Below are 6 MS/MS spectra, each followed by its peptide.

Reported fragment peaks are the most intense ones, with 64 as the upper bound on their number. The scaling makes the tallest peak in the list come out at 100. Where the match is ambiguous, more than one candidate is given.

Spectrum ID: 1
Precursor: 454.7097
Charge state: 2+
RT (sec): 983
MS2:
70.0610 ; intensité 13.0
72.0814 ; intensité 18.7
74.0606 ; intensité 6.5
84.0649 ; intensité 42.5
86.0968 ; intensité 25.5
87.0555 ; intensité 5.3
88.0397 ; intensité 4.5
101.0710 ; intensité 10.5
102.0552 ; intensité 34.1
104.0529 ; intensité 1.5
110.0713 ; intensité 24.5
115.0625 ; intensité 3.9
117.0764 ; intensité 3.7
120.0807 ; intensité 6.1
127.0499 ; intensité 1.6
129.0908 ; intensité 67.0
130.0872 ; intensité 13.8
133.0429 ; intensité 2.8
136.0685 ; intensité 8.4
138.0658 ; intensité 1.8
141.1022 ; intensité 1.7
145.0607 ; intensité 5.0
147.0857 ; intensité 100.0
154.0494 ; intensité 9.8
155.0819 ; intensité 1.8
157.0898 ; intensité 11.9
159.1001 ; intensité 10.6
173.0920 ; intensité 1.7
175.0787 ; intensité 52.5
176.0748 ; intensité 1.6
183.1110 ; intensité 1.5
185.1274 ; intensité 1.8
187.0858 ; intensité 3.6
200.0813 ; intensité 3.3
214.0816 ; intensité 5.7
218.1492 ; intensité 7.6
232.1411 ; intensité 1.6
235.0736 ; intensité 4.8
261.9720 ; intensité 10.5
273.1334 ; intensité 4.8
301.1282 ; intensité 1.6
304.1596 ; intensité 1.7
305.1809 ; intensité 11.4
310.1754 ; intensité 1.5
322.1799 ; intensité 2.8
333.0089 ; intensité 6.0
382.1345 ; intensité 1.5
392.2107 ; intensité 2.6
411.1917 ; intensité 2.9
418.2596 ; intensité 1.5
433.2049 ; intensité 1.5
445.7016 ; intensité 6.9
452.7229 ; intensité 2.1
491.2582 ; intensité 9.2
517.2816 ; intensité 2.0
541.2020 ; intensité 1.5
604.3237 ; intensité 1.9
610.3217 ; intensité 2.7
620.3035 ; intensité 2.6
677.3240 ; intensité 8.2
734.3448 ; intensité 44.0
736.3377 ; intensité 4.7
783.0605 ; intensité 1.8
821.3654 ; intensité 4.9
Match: SSGGEWSAK (confident)
Elemental formula: C38H57N11O15
Monoisotopic mass: 907.4036 Da
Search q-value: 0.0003
Fragment ions: 218.1492 is y2, 305.1809 is y3, 491.2582 is y4, 620.3035 is y5, 677.3240 is y6, 734.3448 is y7, 411.1917 is y8^2+, 130.0872 is y1-NH3, 214.0816 is b3-H2O, 445.7016 is precursor-H2O^2+, 102.0552 is Imm-E

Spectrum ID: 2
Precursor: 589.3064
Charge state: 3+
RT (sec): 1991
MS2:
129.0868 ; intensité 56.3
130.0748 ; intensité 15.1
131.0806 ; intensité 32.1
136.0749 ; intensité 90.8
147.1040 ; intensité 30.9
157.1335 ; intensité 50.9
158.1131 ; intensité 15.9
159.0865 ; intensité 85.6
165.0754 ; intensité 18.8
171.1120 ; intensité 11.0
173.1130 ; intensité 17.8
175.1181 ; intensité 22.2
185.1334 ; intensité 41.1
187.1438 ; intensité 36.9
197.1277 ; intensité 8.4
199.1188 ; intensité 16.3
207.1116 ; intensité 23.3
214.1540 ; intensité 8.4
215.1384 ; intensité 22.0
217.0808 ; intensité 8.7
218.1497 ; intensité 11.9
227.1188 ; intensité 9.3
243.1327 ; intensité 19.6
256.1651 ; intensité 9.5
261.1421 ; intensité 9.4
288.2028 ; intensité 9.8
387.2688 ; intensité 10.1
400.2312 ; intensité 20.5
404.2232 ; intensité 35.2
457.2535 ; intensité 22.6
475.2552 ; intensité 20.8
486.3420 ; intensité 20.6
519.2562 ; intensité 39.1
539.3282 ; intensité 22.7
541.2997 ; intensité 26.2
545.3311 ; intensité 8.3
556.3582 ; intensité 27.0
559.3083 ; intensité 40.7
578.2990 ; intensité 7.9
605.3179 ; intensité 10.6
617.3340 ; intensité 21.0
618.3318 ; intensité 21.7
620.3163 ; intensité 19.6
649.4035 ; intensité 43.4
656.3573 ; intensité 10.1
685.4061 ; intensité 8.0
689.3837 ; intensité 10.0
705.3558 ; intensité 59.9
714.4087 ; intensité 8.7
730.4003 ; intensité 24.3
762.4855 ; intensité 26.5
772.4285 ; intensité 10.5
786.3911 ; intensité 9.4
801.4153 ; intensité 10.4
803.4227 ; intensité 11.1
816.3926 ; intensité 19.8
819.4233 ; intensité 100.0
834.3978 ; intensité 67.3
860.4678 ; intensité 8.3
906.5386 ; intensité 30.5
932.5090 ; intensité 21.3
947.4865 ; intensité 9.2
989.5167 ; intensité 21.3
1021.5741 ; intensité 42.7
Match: KLTESPYLESVDWAK (confident)
Elemental formula: C81H124N18O26
Monoisotopic mass: 1764.8934 Da
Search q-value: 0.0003
Fragment ions: 218.1497 is y2, 519.2562 is y4, 705.3558 is y6, 834.3978 is y7, 947.4865 is y8, 559.3083 is b5, 656.3573 is b6, 819.4233 is b7, 932.5090 is b8, 816.3926 is y7-H2O, 541.2997 is b5-H2O, 801.4153 is b7-H2O, 136.0749 is Imm-Y

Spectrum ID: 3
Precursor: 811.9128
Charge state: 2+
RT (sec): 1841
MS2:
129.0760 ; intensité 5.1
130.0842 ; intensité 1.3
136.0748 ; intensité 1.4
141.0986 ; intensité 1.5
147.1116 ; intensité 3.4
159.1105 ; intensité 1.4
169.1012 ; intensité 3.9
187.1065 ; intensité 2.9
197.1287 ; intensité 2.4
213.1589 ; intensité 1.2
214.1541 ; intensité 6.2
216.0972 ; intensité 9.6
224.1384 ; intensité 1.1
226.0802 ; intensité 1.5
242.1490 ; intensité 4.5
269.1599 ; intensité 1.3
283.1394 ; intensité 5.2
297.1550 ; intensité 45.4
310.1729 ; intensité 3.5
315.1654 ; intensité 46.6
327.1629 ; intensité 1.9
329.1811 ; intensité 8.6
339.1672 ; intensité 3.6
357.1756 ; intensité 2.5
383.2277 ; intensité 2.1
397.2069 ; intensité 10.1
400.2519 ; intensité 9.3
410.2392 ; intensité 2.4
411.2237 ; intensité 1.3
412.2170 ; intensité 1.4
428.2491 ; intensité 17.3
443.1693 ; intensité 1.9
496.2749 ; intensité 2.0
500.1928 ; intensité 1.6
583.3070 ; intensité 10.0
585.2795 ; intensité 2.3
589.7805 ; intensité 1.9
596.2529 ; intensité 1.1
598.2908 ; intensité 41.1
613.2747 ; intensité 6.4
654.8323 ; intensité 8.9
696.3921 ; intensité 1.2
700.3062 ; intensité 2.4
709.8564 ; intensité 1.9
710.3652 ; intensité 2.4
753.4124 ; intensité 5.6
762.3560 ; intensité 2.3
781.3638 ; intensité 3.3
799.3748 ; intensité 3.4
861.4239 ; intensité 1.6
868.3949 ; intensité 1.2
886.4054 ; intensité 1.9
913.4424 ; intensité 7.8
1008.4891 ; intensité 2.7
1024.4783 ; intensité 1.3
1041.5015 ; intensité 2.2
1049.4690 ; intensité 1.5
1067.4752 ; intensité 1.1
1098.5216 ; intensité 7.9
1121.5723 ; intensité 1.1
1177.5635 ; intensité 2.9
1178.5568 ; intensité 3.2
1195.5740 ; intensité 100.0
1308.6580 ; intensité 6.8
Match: VSQLPGQC[Carbamidomethyl]GISVSYK (confident)
Elemental formula: C70H115N19O23S
Monoisotopic mass: 1621.8134 Da
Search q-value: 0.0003
Fragment ions: 147.1116 is y1, 310.1729 is y2, 397.2069 is y3, 496.2749 is y4, 583.3070 is y5, 696.3921 is y6, 753.4124 is y7, 913.4424 is y8, 1041.5015 is y9, 1098.5216 is y10, 1195.5740 is y11, 598.2908 is y11^2+, 1308.6580 is y12, 654.8323 is y12^2+, 187.1065 is b2, 315.1654 is b3, 428.2491 is b4, 130.0842 is y1-NH3, 1024.4783 is y9-NH3, 1177.5635 is y11-H2O, 1178.5568 is y11-NH3, 589.7805 is y11-NH3^2+, 709.8564 is y13-H2O^2+, 297.1550 is b3-H2O, 410.2392 is b4-H2O, 411.2237 is b4-NH3, 159.1105 is a2, 400.2519 is a4, 214.1541 is QL-CO internal, 216.0972 is SQ internal, 242.1490 is QL internal, 283.1394 is PGQ internal, 329.1811 is SQL internal, 443.1693 is PGQC[Carbamidomethyl] internal, 500.1928 is PGQC[Carbamidomethyl]G internal, 613.2747 is PGQC[Carbamidomethyl]GI internal, 136.0748 is Imm-Y

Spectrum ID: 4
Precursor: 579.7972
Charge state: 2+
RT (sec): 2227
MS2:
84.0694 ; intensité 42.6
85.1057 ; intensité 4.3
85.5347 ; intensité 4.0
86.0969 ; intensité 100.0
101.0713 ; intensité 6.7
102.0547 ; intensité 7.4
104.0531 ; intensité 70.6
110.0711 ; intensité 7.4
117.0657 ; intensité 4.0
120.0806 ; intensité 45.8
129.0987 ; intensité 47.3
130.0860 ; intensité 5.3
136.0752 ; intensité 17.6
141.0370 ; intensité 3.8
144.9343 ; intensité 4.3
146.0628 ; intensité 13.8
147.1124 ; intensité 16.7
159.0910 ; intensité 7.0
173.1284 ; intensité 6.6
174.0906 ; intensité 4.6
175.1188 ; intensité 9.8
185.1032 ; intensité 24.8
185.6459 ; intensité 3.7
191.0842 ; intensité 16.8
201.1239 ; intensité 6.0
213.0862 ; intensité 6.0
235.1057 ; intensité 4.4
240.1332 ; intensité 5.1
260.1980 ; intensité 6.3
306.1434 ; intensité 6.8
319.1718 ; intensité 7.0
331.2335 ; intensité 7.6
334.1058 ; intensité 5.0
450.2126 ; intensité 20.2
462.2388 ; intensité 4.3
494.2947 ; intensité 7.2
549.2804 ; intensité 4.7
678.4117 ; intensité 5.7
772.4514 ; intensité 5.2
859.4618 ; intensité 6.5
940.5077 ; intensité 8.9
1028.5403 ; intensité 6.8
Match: MSDFLAYALK (confident)
Elemental formula: C54H83N11O15S
Monoisotopic mass: 1157.5791 Da
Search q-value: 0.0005
Fragment ions: 147.1124 is y1, 260.1980 is y2, 331.2335 is y3, 494.2947 is y4, 678.4117 is y6, 940.5077 is y8, 334.1058 is b3, 130.0860 is y1-NH3, 462.2388 is y8-NH3^2+, 191.0842 is a2, 235.1057 is AY internal, 306.1434 is AYA internal, 86.0969 is Imm-L/I, 104.0531 is Imm-M, 120.0806 is Imm-F, 136.0752 is Imm-Y

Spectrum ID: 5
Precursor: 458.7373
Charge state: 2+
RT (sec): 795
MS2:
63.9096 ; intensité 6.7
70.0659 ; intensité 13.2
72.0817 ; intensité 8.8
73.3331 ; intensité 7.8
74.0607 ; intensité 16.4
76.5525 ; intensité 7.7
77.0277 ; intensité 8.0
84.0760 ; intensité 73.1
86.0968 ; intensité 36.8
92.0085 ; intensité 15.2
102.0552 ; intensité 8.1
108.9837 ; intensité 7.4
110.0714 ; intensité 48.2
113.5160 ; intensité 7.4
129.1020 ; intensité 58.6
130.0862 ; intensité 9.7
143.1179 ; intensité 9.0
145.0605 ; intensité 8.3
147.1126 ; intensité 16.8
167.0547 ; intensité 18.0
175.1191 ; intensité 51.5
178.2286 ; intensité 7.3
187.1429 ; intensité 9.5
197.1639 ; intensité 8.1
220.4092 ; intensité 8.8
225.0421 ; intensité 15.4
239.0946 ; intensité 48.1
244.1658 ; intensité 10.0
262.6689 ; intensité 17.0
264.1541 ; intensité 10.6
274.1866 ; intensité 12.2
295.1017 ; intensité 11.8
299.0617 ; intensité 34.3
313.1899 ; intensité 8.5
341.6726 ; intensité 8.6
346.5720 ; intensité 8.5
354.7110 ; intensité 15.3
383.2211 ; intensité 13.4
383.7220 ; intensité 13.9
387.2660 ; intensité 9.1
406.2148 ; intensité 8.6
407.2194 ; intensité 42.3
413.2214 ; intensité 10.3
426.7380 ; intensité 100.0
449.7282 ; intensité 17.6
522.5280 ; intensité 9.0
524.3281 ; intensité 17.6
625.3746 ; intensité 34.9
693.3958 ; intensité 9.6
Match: SGM[Oxidation]THIVR (confident)
Elemental formula: C37H65N13O12S
Monoisotopic mass: 915.4596 Da
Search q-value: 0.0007
Fragment ions: 175.1191 is y1, 274.1866 is y2, 387.2660 is y3, 524.3281 is y4, 262.6689 is y4^2+, 625.3746 is y5, 313.1899 is y5^2+, 145.0605 is b2, 406.2148 is y7-H2O^2+, 426.7380 is precursor-CH4SO^2+, 449.7282 is precursor-H2O^2+, 72.0817 is Imm-V, 74.0607 is Imm-T, 86.0968 is Imm-L/I, 110.0714 is Imm-H

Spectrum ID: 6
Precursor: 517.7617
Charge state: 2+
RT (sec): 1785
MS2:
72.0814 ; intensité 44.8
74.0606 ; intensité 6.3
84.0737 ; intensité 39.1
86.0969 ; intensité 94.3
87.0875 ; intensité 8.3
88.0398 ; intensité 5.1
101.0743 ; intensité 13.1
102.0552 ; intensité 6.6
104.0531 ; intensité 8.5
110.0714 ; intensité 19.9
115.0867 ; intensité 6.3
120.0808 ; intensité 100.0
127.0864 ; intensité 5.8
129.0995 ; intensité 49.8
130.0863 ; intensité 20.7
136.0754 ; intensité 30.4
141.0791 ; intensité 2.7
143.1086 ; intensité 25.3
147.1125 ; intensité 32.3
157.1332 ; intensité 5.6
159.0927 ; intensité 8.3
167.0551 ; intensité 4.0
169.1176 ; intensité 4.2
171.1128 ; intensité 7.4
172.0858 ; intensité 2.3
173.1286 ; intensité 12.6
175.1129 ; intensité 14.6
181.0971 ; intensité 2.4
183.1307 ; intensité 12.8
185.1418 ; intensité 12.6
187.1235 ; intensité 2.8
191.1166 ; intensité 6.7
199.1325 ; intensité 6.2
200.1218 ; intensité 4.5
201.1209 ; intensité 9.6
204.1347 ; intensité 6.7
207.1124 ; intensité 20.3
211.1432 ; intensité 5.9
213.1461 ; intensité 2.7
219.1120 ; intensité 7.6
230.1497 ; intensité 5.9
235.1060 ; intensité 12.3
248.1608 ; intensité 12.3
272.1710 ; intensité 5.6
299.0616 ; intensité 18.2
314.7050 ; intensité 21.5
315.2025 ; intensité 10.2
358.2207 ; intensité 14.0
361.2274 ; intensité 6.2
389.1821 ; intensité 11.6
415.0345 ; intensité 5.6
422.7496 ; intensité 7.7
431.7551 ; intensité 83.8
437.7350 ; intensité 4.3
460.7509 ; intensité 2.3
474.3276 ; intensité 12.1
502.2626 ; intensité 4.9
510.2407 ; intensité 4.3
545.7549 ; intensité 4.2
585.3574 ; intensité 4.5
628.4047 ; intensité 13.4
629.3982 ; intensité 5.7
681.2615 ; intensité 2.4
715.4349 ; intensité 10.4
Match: SFPKDDPTK (fairly confident)
Elemental formula: C46H71N11O16
Monoisotopic mass: 1033.5080 Da
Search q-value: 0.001
Protein match: (wild Malaysian banana) hypothetical protein (GSMUA_122470.1, A0A804HMX1)
Protein positions: 31-39
Fragment ions: 147.1125 is y1, 248.1608 is y2, 235.1060 is b2, 130.0863 is y1-NH3, 230.1497 is y2-H2O, 207.1124 is a2, 74.0606 is Imm-T, 88.0398 is Imm-D, 120.0808 is Imm-F

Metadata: organism=Musa AAB Group. Lyophilized fruit pulp; phenol extraction with ammonium acetate precipitation; 20 µg protein trypsin digested, C18 spin column cleanup; Ultimate 3000 UPLC with Q Exactive Orbitrap; label-free quantification in Progenesis with Mascot search. Conditions of this sample: material: fruit pulp; extract: phenol extraction, ammonium acetate precipitation, tryptic digest. Digestion enzyme: trypsin. Which instrument? Q Exactive.